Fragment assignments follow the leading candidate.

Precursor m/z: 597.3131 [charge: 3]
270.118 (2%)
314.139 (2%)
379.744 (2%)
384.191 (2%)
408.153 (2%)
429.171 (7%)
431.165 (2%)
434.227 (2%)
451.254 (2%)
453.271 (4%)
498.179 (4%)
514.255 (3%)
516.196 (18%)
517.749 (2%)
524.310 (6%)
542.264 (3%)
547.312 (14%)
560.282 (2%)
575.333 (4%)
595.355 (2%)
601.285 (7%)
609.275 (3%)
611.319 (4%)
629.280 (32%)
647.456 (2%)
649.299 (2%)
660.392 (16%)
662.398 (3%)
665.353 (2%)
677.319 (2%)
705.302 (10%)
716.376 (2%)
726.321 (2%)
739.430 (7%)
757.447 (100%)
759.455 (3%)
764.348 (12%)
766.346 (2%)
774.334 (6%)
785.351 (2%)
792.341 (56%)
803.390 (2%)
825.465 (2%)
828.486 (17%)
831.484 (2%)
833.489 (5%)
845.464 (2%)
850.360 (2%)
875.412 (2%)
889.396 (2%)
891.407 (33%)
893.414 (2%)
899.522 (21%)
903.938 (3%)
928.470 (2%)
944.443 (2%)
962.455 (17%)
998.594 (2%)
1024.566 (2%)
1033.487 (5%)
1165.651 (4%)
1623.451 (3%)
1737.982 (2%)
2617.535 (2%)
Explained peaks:
  434.23 y4
  547.31 y5
  660.39 y6
  757.45 y7
  828.49 y8
  899.52 y9
  998.59 y10
  314.14 b3
  516.20 b5
  629.28 b6
  792.34 b7
  891.41 b8
  962.46 b9
  1033.49 b10
  739.43 y7-H2O
  498.18 b5-H2O
  774.33 b7-H2O
  944.44 b9-H2O
  601.29 a6
  764.35 a7
  453.27 int(PIIE)
  524.31 int(PIIEA)
Leading candidate: SPESDIYVAAPIIEASK
How sure: 99%
PTMs: none; Calculated mass: 1788.9145 Da; Error: +1.6 ppm; Matched intensity: 77%; Cleavages seen: 10 of 16; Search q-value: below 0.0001; Taxon: Phytophthora nicotianae; Order not shown by the fragments: S1-E3, S4-D5, E14-K17

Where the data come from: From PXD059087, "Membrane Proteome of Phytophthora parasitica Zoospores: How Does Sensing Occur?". Sampled organism(s): Phytophthora nicotianae. Sample conditions: material: zoospore flagella membrane fraction; time: zoospore stage; medium: V8 liquid medium, then 2% water agar for 7 days, zoospores released in water; extract: membrane-enriched (Mem-PER), SDS-PAGE gel band in-gel tryptic digest. Digestion was done with trypsin. MS instrument: timsTOF Pro.